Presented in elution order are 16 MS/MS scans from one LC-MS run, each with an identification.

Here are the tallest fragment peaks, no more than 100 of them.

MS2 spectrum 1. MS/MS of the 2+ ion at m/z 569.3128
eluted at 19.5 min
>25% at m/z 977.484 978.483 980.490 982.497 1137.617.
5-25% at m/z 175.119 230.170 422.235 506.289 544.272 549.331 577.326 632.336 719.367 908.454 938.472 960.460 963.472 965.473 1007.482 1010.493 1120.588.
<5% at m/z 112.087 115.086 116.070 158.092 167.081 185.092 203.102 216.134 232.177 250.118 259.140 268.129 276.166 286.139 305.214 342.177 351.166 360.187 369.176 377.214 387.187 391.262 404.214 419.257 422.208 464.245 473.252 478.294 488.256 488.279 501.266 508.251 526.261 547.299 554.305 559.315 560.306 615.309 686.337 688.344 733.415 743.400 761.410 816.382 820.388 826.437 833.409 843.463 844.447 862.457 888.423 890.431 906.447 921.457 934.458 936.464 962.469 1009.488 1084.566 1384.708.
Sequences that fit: {"(+304.21)-NSAPSTTR": 0.99}
Monoisotopic mass: 1136.6110 Da; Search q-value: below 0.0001; Taxon: Mus musculus; Order taken from the database: none
Ions assigned:
112.09  immonium R-NH3
158.09  y1-NH3+
175.12  y1+
259.14  y2-NH3+
268.13  internal PST-H2O
276.17  y2+
286.14  internal PST
305.21  tag ion
360.19  y7++
377.21  y3+
387.19  internal PSTT
391.26  a1+
419.26  b1+
464.25  y4+
478.29  a2+
488.28  b2-H2O+
506.29  b2+
544.27  y5-NH3+
549.33  a3+
559.32  b3-H2O+
560.31  p-H2O++
577.33  b3+
615.31  y6-NH3+
632.34  y6+
719.37  y7+
733.42  a5+
743.40  b5-H2O+
761.41  b5+
844.45  b6-H2O+
862.46  b6+
1137.62  p+

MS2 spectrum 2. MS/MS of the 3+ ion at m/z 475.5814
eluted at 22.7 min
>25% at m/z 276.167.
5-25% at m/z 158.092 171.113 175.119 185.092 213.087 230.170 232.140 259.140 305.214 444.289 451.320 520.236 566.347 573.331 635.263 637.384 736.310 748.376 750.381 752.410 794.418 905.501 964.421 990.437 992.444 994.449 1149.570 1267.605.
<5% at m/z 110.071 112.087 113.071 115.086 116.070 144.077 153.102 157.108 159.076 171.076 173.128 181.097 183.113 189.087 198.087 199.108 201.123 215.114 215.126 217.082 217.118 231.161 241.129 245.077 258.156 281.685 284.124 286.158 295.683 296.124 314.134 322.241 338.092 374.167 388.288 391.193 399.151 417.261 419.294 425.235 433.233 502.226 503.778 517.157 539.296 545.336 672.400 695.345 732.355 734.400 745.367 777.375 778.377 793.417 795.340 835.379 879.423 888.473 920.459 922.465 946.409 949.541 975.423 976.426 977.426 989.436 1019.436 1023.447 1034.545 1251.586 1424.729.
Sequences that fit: {"(+304.21)-REVTDEDTR": 0.99}
Monoisotopic mass: 1423.7228 Da; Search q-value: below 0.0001; Taxon: Mus musculus; Order taken from the database: none
Ions assigned:
112.09  immonium R-NH3
157.11  y1-H2O+
158.09  y1-NH3+
173.13  internal VT-CO
175.12  y1+
183.11  internal VT-H2O
189.09  internal TD-CO
201.12  internal VT
217.08  internal TD
231.16  b1++
245.08  internal DE
258.16  y2-H2O+
259.14  y2-NH3+
276.17  y2+
295.68  b2++
305.21  tag ion
374.17  y3-NH3+
391.19  y3+
502.23  y4-H2O+
520.24  y4+
573.33  b2-NH3+
635.26  y5+
672.40  b3-NH3+
736.31  y6+
835.38  y7+
888.47  b5-NH3+
905.50  b5+
946.41  y8-H2O+
964.42  y8+
1034.55  b6+
1149.57  b7+
1424.73  p+

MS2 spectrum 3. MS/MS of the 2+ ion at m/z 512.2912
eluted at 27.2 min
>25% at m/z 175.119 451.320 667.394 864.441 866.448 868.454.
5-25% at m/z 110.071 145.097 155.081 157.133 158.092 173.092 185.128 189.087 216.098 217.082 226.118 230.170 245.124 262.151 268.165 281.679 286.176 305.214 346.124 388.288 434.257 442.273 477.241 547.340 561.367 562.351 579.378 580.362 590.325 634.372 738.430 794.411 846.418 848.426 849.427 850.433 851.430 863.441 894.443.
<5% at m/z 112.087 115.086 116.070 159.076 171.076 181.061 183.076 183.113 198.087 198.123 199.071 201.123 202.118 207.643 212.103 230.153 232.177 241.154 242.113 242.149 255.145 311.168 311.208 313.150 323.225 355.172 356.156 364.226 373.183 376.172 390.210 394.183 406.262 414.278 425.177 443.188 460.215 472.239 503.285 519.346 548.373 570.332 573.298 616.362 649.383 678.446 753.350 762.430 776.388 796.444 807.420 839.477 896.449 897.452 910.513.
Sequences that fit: {"(+304.21)-ELSGASR": 0.95}
Monoisotopic mass: 1022.5681 Da; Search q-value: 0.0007; Taxon: Mus musculus; Order taken from the database: G4-A5
Ions assigned:
112.09  immonium R-NH3
158.09  y1-NH3+
175.12  y1+
245.12  y2-NH3+
262.15  y2+
305.21  tag ion
373.18  y4-NH3+
390.21  y4+
406.26  a1+
434.26  b1+
460.22  y5-NH3+
477.24  y5+
503.29  p-H2O++
519.35  a2+
547.34  b2+
573.30  y6-NH3+
590.33  y6+
616.36  b3-H2O+
634.37  b3+
762.43  b5+

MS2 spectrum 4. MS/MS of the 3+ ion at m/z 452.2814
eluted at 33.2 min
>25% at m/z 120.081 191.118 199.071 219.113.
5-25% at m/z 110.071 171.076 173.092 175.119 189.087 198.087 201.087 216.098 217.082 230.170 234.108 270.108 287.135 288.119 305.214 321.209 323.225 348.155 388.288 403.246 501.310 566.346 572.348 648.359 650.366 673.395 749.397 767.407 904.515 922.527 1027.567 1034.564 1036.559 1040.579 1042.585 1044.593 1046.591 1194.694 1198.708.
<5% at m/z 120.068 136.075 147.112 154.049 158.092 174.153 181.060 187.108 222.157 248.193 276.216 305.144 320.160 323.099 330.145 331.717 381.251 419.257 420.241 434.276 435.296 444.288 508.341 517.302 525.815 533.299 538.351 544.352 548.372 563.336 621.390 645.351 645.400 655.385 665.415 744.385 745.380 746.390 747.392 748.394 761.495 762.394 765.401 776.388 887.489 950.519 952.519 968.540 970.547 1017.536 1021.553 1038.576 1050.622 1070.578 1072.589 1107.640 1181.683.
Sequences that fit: {"(+304.21)-RGATVDK(+304.21)": 0.90}
Monoisotopic mass: 1353.8225 Da; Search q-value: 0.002; Taxon: Mus musculus; Order taken from the database: R1-G2, A3-T4
Ions assigned:
305.21  tag ion
419.26  y5++
501.31  b2-NH3+
566.35  y2+
572.35  b3-NH3+
665.42  y3+
673.40  b4-NH3+
887.49  b6-NH3+
904.52  b6+

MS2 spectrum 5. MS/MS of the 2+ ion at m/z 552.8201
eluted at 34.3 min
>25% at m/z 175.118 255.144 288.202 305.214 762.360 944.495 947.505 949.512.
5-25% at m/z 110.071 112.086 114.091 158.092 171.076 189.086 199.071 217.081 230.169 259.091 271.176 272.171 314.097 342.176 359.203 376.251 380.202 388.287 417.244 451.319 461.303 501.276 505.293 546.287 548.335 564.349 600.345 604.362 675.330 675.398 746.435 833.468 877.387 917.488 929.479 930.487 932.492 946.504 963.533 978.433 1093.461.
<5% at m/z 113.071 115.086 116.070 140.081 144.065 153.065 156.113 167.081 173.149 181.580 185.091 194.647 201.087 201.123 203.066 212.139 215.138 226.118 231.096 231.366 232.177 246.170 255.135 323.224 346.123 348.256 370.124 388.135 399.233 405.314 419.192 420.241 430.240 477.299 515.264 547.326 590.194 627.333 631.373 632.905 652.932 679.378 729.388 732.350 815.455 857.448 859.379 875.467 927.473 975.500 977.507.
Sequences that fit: {"(+304.21)-AEVAASPR": 0.99}
Monoisotopic mass: 1103.6260 Da; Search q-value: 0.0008; Taxon: Mus musculus; Order taken from the database: none
Ions assigned:
112.09  immonium R-NH3
158.09  y1-NH3+
175.12  y1+
255.14  y2-NH3+
272.17  y2+
305.21  tag ion
342.18  y3-NH3+
348.26  a1+
359.20  y3+
376.25  b1+
430.24  y4+
477.30  a2+
501.28  y5+
505.29  b2+
600.35  y6+
604.36  b3+
675.40  b4+
729.39  y7+
746.44  b5+
815.46  b6-H2O+
833.47  b6+

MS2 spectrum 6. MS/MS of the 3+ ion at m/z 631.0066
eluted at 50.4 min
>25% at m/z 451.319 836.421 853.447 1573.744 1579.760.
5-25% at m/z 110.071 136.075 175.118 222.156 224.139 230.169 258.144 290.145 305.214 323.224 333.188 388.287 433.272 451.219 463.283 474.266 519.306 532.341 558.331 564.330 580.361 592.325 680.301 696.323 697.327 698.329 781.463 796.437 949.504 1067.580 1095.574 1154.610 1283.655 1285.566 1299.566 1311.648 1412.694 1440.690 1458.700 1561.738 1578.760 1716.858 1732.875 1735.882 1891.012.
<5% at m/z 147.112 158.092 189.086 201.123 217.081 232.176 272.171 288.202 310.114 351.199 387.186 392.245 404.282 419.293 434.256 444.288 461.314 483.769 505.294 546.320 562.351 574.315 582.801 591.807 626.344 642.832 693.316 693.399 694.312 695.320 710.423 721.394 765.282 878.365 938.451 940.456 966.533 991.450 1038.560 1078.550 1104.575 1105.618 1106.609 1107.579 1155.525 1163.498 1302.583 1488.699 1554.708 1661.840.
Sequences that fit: {"(+304.21)-RGGYDLESEEK(+304.21)": 0.99}
Monoisotopic mass: 1889.9980 Da; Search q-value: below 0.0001; Taxon: Mus musculus; Order taken from the database: G2-D5
Ions assigned:
136.08  immonium Y
305.21  tag ion
451.32  y1+
461.31  b1+
483.77  b6++
558.33  b3-NH3+
562.35  y2-H2O+
580.36  y2+
582.80  b8-H2O++
591.81  b8++
721.39  b4-NH3+
796.44  y4+
836.42  b5-NH3+
853.45  b5+
949.50  b6-NH3+
966.53  b6+
1038.56  y6+
1067.58  a7+
1078.55  b7-NH3+
1095.57  b7+
1283.66  a9+
1311.65  b9+
1412.69  y10-H2O+
1440.69  b10+
1891.01  p+

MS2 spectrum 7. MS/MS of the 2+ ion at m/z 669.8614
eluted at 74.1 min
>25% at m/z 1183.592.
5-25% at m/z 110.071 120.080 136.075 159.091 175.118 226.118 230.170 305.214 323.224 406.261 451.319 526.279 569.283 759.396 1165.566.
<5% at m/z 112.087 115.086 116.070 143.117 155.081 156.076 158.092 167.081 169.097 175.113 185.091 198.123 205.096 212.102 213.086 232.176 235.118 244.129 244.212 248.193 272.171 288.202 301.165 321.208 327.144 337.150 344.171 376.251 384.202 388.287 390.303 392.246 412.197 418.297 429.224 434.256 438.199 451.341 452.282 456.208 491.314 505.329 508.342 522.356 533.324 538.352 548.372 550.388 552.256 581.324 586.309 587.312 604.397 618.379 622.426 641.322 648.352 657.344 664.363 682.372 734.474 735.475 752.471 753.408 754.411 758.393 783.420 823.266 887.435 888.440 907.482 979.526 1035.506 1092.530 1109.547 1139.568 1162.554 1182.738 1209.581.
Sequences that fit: {"(+304.21)-FETAPGAWR": 0.99}
Monoisotopic mass: 1337.7053 Da; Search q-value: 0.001; Taxon: Mus musculus; Order taken from the database: P5-G6, A7-W8
Ions assigned:
112.09  immonium R-NH3
120.08  immonium F
158.09  y1-NH3+
159.09  immonium W
175.12  y1+
305.21  tag ion
344.17  y2-NH3+
452.28  b1+
569.28  y5-NH3+
581.32  b2+
586.31  y5+
657.34  y6+
664.36  b3-H2O+
682.37  b3+
753.41  b4+
758.39  y7+
887.44  y8+
907.48  b6+

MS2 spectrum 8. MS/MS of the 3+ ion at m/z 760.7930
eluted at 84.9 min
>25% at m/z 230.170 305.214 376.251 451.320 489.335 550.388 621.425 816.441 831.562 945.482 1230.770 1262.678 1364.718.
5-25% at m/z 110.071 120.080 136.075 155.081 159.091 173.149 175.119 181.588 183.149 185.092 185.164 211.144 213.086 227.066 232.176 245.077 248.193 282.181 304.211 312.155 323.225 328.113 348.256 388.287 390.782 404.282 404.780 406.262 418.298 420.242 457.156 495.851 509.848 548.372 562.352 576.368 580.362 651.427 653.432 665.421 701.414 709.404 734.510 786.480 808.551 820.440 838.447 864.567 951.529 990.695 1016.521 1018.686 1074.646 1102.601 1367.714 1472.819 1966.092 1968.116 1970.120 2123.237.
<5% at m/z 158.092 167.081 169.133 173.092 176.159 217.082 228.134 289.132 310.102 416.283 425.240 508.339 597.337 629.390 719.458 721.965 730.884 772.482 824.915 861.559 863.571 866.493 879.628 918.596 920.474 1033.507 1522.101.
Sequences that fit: {"(+304.21)-AK(+304.21)PLPDVLEEEK(+304.21)": 0.99}
Monoisotopic mass: 2279.3558 Da; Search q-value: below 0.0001; Taxon: Mus musculus; Order taken from the database: P3-L4, P5-D6
Ions assigned:
305.21  tag ion
312.16  internal PDV
348.26  a1+
376.25  b1+
404.78  b2++
425.24  internal LPDV
451.32  y1+
509.85  b4++
562.35  y2-H2O+
580.36  y2+
665.42  b7++
709.40  y3+
721.97  b8++
786.48  b9++
808.55  b2+
820.44  y4-H2O+
838.45  y4+
951.53  y5+
990.70  a4+
1018.69  b4+
1230.77  b6+
1262.68  y8+
1472.82  y10+

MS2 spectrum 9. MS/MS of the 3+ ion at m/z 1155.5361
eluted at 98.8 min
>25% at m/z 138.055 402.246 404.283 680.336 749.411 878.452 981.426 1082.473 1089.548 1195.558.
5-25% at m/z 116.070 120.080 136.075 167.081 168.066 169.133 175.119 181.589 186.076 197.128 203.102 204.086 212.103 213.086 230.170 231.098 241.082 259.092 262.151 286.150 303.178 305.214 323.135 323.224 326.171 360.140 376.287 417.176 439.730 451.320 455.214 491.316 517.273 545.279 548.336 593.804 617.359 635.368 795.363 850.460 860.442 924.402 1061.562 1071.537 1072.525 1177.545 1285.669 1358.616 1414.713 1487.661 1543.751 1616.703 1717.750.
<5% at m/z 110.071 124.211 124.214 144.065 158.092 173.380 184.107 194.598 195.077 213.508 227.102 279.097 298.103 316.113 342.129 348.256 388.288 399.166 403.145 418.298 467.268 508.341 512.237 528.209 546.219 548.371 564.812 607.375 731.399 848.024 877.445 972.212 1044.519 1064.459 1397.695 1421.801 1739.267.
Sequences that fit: {"(+304.21)-VSGSNEPNPVEEGFTEEYLTGEDYDVQR": 0.99}
Monoisotopic mass: 3463.5864 Da; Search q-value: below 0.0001; Order taken from the database: P7-N8, P9-V10, G13-F14
Ions assigned:
120.08  immonium F
136.08  immonium Y
158.09  y1-NH3+
169.13  internal PV-CO
175.12  y1+
184.11  internal PN-CO
197.13  internal PV
203.10  internal TE-CO
212.10  internal PN
213.09  internal TE-H2O
227.10  internal EP
231.10  internal TE
241.08  internal EE-H2O
259.09  internal EE
279.10  internal DY
286.15  y2-NH3+
298.10  internal EEG-H2O
303.18  y2+
305.21  tag ion
316.11  internal EEG
326.17  internal PVE
342.13  internal TEE-H2O
360.14  internal TEE
376.29  a1+
402.25  y3+
403.15  internal TGED
404.28  b1+
455.21  internal PVEE
491.32  b2+
512.24  internal PVEEG
517.27  y4+
548.34  b3+
607.38  a4+
617.36  b4-H2O+
635.37  b4+
680.34  y5+
731.40  b5-H2O+
749.41  b5+
795.36  y6+
850.46  a6+
860.44  b6-H2O+
878.45  b6+
924.40  y7+
981.43  y8+
1064.46  y9-H2O+
1071.54  b8-H2O+
1072.53  b8-NH3+
1082.47  y9+
1089.55  b8+
1177.55  y10-H2O+
1195.56  y10+
1285.67  b10+
1358.62  y11+
1397.70  b11-NH3+
1414.71  b11+
1487.66  y12+
1543.75  b12+
1616.70  y13+
1717.75  y14+

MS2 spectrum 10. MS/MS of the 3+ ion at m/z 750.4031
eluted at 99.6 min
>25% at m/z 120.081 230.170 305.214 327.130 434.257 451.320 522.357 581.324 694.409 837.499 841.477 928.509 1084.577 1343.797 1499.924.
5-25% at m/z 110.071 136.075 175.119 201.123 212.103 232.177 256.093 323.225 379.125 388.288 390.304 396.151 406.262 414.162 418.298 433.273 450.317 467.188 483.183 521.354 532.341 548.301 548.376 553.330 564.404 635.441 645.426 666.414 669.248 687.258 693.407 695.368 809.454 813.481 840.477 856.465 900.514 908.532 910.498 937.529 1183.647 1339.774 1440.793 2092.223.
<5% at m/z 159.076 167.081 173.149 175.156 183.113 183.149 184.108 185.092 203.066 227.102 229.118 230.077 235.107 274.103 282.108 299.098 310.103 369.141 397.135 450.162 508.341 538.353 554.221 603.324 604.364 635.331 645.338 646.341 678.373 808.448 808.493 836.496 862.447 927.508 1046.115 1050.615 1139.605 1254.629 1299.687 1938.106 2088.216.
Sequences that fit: {"(+304.21)-EFLFSPNDSASDIAK(+304.21)": 0.99}
Monoisotopic mass: 2248.1873 Da; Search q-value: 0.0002; Taxon: Mus musculus; Order taken from the database: P6-N7, S11-D12
Ions assigned:
120.08  immonium F
159.08  internal SA
167.08  internal SP-H2O
184.11  internal PN-CO
185.09  internal SP
201.12  internal DI-CO
203.07  internal DS
212.10  internal PN
229.12  internal DI
230.08  internal ND
235.11  internal FS
256.09  internal DSA-H2O
274.10  internal DSA
305.21  tag ion
327.13  internal PND
406.26  a1+
414.16  internal SPND
434.26  b1+
451.32  y1+
522.36  y2+
553.33  a2+
581.32  b2+
635.44  y3+
666.41  a3+
694.41  b3+
813.48  a4+
837.50  y5+
841.48  b4+
900.51  a5+
908.53  y6+
910.50  b5-H2O+
928.51  b5+
1139.61  b7+
1254.63  b8+

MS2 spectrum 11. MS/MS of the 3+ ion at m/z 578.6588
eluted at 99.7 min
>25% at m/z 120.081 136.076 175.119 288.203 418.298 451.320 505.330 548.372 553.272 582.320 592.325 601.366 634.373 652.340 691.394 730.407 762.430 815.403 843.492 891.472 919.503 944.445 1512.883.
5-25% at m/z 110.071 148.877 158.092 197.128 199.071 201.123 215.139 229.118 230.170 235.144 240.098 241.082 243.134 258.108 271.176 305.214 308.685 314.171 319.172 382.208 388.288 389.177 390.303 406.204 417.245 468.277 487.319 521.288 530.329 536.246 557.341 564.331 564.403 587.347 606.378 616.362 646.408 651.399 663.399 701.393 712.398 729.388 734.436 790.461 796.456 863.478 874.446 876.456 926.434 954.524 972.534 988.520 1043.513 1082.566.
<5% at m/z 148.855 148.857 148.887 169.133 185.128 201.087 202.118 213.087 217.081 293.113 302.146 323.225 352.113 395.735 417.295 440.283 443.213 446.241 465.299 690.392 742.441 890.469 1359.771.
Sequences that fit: {"(+304.21)-LSEQELEALELR": 0.99}
Monoisotopic mass: 1732.9532 Da; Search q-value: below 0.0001; Taxon: Mus musculus; Order taken from the database: none
Ions assigned:
158.09  y1-NH3+
175.12  y1+
271.18  y2-NH3+
288.20  y2+
305.21  tag ion
314.17  internal LEA
390.30  a1+
417.25  y3+
418.30  b1+
443.21  internal ELEA
487.32  b2-H2O+
505.33  b2+
530.33  y4+
601.37  y5+
606.38  a3+
616.36  b3-H2O+
634.37  b3+
712.40  y6-H2O+
730.41  y6+
734.44  a4+
762.43  b4+
843.49  y7+
863.48  a5+
874.45  b5-NH3+
891.47  b5+
954.52  y8-H2O+
972.53  y8+
Likely also present: (+304.21)-SEAVVEYVFSGSR/3 at m/z 578.64, with y3+ 319.17, y4+ 406.20, b2+ 521.29, y5+ 553.27, b3+ 592.33, y6+ 652.34, b4+ 691.39, b5+ 790.46, y7+ 815.40, b6+ 919.50, y8+ 944.45, y9+ 1043.51, b7+ 1082.57

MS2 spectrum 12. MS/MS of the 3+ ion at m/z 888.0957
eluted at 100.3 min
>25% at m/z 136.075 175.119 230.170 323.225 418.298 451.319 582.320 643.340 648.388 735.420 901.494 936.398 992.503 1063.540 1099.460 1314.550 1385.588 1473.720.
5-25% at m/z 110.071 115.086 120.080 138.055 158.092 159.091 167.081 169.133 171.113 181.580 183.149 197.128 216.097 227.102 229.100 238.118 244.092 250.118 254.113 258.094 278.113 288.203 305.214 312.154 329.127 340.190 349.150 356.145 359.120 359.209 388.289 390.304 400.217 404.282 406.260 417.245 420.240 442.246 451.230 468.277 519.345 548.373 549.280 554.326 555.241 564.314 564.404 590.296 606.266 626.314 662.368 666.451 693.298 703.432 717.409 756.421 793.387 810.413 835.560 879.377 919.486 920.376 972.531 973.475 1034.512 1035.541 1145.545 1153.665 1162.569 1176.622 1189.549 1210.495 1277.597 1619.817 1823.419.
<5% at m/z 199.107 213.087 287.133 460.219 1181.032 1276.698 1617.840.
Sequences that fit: {"(+304.21)-YNPMYSEPVDQDYLPEELR": 0.99}
Monoisotopic mass: 2661.2593 Da; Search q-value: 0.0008; Taxon: Mus musculus; Order taken from the database: P3-M4, S6-E7, P8-V9, P15-E16
Ions assigned:
136.08  immonium Y
158.09  y1-NH3+
175.12  y1+
288.20  y2+
305.21  tag ion
312.15  internal PVD
356.15  internal PEE
359.12  internal DQD
400.22  y3-NH3+
417.25  y3+
468.28  b1+
554.33  a2+
555.24  internal PVDQD
564.31  b2-H2O+
582.32  b2+
626.31  y5-NH3+
643.34  y5+
756.42  y6+
793.39  b4-NH3+
810.41  b4+
919.49  y7+
973.48  b5+
1034.51  y8+
1145.55  y9-NH3+
1162.57  y9+
1189.55  b7+
1277.60  y10+
1473.72  y12+
Likely also present: (+304.21)-LTESPC(+57.02)ALVASQYGWSGNMER/3 at m/z 887.43, with b2+ 519.35, y5+ 606.27, b3+ 648.39, y6+ 693.30, b4+ 735.42, y7+ 879.38, y8+ 936.40, b6+ 992.50, b7+ 1063.54, y9+ 1099.46, b8+ 1176.62, y11+ 1314.55, y12+ 1385.59

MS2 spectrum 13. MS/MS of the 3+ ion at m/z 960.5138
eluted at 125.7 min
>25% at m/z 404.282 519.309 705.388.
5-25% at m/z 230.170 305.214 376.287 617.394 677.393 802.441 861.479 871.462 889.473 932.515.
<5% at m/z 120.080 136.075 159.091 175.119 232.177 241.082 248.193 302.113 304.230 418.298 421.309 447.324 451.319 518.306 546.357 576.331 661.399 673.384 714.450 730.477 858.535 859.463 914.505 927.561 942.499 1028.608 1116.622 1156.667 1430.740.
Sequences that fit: {"(+304.21)-IGAAIQEELGYNC(+57.02)QTGGVIAEILR": 0.90}
Monoisotopic mass: 2878.5183 Da; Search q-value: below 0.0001; Taxon: Mus musculus; Order taken from the database: G2-A3, L9-Y11, N12-C13, G16-V18, I19-L23
Ions assigned:
136.08  immonium Y
175.12  y1+
305.21  tag ion
418.30  b1+
447.32  a2+
546.36  b3+
617.39  b4+
714.45  y6+
730.48  b5+
858.54  b6+
927.56  y9+
1028.61  y10+
1116.62  b8+
1156.67  y11+
1430.74  y13+

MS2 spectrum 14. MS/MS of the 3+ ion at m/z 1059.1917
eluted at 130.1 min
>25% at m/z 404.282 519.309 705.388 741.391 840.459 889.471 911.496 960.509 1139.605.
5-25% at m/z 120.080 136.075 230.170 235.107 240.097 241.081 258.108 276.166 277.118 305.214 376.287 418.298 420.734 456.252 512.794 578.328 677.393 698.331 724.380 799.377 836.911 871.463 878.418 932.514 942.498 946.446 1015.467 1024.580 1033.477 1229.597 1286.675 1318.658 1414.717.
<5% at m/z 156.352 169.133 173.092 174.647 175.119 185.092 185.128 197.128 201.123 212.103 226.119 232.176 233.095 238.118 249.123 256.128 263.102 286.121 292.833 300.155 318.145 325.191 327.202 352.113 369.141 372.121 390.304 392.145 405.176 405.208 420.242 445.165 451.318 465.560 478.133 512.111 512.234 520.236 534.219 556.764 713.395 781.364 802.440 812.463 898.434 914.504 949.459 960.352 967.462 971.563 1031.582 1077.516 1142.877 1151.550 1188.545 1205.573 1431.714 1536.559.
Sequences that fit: {"(+304.21)-DYDTFSPVAEDISLLQQASSALDETR": 0.90}
Monoisotopic mass: 3174.5529 Da; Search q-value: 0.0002; Taxon: Mus musculus; Order taken from the database: Y2-D3, P7-V8, A9-L14, S19-L22
Ions assigned:
120.08  immonium F
136.08  immonium Y
175.12  y1+
276.17  y2+
305.21  tag ion
405.21  y3+
420.24  b1+
520.24  y4+
698.33  b3+
781.36  b4-H2O+
799.38  b4+
878.42  y8+
946.45  b5+
949.46  y9+
1015.47  b6-H2O+
1033.48  b6+
1077.52  y10+
1188.55  y11-NH3+
1205.57  y11+
1229.60  b8+
1318.66  y12+
1414.72  y13-NH3+

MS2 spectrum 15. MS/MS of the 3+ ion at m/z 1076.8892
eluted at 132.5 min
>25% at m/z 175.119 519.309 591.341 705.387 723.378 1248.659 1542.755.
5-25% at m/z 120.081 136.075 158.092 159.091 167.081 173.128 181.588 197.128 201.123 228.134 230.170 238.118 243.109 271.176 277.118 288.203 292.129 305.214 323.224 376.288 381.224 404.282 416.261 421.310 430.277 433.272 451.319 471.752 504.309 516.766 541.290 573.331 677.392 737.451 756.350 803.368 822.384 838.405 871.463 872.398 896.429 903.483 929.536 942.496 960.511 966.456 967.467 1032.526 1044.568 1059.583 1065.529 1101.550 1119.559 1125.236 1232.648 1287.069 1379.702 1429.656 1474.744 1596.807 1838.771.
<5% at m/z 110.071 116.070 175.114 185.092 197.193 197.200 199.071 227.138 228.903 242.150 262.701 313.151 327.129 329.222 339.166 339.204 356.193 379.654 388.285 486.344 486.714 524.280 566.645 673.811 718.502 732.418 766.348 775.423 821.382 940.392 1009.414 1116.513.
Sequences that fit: {"(+304.21)-QASPSQESINQLVYMGFDTVVAEAALR": 0.99}
Monoisotopic mass: 3227.6457 Da; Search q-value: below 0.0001; Taxon: Mus musculus; Order taken from the database: P4-S5, N10-Q11, L12-V13, G16-F17, T19-E23
Ions assigned:
120.08  immonium F
136.08  immonium Y
158.09  y1-NH3+
175.12  y1+
271.18  y2-NH3+
288.20  y2+
305.21  tag ion
313.15  internal PSQ
356.19  internal INQ
430.28  y4+
433.27  b1+
504.31  b2+
573.33  b3-H2O+
591.34  b3+
775.42  b5+
903.48  b6+
929.54  y9+
1032.53  b7+
1044.57  y10+
1101.55  b8-H2O+
1119.56  b8+
1232.65  b9+
1248.66  y12+
1379.70  y13+
1474.74  b11+
1542.76  y14+

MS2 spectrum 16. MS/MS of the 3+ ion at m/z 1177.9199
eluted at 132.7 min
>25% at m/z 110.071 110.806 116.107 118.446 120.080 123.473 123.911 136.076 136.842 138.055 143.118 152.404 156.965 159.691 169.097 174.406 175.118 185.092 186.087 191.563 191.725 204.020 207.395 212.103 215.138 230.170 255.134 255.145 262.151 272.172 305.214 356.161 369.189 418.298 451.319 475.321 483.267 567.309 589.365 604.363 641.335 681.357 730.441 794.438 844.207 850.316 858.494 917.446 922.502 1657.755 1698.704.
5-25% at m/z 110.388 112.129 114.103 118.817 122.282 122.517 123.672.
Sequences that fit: {"(+304.21)-M(+15.99)TQLQGTM(+15.99)GLGNAIEYTIENIFESAPNPR": 0.90}
Monoisotopic mass: 3530.7346 Da; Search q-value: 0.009; Taxon: Mus musculus; Order taken from the database: M1-Q3, G6-I21, F22-E23, S24-A25, P26-N27
Ions assigned:
120.08  immonium F
136.08  immonium Y
175.12  y1+
255.15  y2-NH3+
272.17  y2+
305.21  tag ion
369.19  y3-NH3+
483.27  y4+
641.34  y6+
681.36  b3+
730.44  b4-CH4SO+
794.44  b4+
858.49  b5-CH4SO+
917.45  y8+
922.50  b5+

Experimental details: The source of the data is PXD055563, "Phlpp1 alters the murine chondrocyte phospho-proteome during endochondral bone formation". Biological source: Mus musculus. Conditions of this sample: material: chondrocytes; extract: total protein (unenriched); fraction: 05. The protein sample was treated with trypsin for digestion. Tandem mass spectra were obtained on Orbitrap Fusion Lumos.